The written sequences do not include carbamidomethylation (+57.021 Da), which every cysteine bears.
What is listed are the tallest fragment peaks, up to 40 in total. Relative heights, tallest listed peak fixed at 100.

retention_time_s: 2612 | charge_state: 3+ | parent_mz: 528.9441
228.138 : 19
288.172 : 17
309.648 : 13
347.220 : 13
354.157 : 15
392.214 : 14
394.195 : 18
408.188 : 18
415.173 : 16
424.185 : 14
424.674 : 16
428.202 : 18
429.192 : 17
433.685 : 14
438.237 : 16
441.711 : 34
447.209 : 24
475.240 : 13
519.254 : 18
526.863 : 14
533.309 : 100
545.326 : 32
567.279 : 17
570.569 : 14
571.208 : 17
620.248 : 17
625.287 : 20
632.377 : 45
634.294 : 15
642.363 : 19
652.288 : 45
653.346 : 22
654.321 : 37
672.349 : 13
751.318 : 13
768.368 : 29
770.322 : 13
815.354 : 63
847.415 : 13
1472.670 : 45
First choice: TNHTISNNAVWSIK - very likely, 90%
Modified residues: none | Elemental formula: C69H109N21O22 | Theoretical neutral mass: 1583.8056 Da | Bonds covered: 6 of 13 | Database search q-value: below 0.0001 | Protein: histidine kinase (SAMN05444388_11269, A0A1M5TWZ3) | Protein positions: 158-171 | Observed mass: 1583.810 Da | Order taken from the database: T1-I5, W11-K14
Fragment matches:
  533.31 y4
  632.38 y5
  654.32 b6
  441.71 b8^2
  768.37 b7
  567.28 b5

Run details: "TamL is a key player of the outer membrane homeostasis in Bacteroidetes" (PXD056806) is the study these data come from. The sample under study is from Flavobacterium johnsoniae. Sample details: medium: CYE medium. Protein cleavage by trypsin. The measurements were made on timsTOF Pro.